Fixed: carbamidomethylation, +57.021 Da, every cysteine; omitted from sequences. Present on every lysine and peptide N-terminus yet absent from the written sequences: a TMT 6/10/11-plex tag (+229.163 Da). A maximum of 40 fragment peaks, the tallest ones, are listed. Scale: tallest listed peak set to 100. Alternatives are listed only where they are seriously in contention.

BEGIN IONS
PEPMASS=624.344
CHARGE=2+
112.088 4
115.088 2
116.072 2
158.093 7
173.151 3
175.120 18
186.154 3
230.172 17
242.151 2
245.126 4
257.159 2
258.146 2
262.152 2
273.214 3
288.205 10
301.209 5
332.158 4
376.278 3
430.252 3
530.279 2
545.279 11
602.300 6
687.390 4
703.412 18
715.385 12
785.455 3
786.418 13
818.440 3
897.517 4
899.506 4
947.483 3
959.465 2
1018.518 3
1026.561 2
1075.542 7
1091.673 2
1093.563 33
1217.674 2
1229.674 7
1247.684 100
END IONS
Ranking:
1. AEDGLALSSR (prob. 99%)
Modifications: only the fixed ones
Explained intensity: 72%
Bonds covered: 9 of 9
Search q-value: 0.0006
Taxon: Cupriavidus necator
Neutral mass: 1246.673 Da
Order not fixed by the main ion series: none
Assigned peaks: imm R-NH3 (112.088); y1-NH3 (158.093); y1 (175.120); tag ion (230.172); GLA internal (242.151); y2-NH3 (245.126); y2 (262.152); a1 (273.214); b1 (301.209); y3-NH3 (332.158); b2 (430.252); b3 (545.279); b4 (602.300); a5 (687.390); y7 (703.412); b5 (715.385); b6 (786.418); y8 (818.440); b7 (899.506); y9 (947.483); precursor (1247.684)

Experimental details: The sample was sourced from Cupriavidus necator H16. Recorded for this sample: strain: H16; material: cells. The digesting enzyme was trypsin. Acquired on Q Exactive. Multiply charged fragments may be listed at their singly charged m/z, since the data were charge-deconvoluted.